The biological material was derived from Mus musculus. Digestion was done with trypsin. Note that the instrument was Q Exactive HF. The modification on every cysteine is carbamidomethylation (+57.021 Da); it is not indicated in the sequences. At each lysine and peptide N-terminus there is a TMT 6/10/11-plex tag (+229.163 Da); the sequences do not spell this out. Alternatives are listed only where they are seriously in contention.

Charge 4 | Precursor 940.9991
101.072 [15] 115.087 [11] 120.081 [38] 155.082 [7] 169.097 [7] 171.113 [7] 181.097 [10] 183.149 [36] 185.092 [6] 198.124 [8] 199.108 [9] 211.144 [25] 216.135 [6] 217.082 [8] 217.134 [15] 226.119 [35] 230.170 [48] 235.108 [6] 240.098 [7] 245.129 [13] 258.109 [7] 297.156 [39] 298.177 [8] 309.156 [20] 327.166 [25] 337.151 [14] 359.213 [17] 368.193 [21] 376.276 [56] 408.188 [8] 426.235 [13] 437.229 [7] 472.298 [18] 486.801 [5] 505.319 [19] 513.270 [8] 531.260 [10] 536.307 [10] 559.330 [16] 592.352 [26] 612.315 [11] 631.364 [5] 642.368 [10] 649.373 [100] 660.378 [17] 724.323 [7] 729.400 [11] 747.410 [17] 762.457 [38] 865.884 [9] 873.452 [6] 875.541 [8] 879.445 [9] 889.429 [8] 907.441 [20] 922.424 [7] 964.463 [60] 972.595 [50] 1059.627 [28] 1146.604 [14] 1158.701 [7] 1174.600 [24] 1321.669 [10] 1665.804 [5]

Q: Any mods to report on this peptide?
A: None to report.

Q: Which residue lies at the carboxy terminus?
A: Residue: lysine (K).

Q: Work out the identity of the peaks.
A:
376.276,y1
505.319,y2
592.352,y3
649.373,y4
762.457,y5
875.541,y6
972.595,y7
486.801,y7++
1059.627,y8
1158.701,y9
359.213,b1
472.298,b2
559.330,b3
660.378,b4
747.410,b5
907.441,b6
964.463,b7
1174.600,b9
1321.669,b10
1665.804,b13
631.364,y4-H2O
642.368,b4-H2O
729.400,b5-H2O
889.429,b6-H2O
879.445,a6
1146.604,a9
155.082,int(GP)
169.097,int(AP)
171.113,int(LG)
181.097,int(PT-H2O)
183.149,int(PL-CO)
185.092,int(SP)
198.124,int(QP-CO)
199.108,int(PT)
211.144,int(PL)
217.082,int(SE)
217.134,int(PF-CO)
226.119,int(QP)
235.108,int(FS)
240.098,int(EQ-H2O)
245.129,int(PF)
258.109,int(EQ)
297.156,int(PQA)
298.177,int(SPL)
309.156,int(PTQ-H2O)
327.166,int(PTQ)
368.193,int(PQAA)
426.235,int(PTQV)
513.270,int(PTQVS)
612.315,int(PQAAPF)
101.072,imm(Q)
120.081,imm(F)
230.170,whole tag

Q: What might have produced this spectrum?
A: ELSTSCGPLFSEQPQAAPFPTQVSPLLGSEK
How sure: 99%
Also possible: none found

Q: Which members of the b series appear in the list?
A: b1, b2, b3, b4, b5, b6, b7, b9, b10 and b13.

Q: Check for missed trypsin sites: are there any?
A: None present.

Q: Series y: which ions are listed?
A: y1, y2, y3, y4, y5, y6, y7, y8 and y9.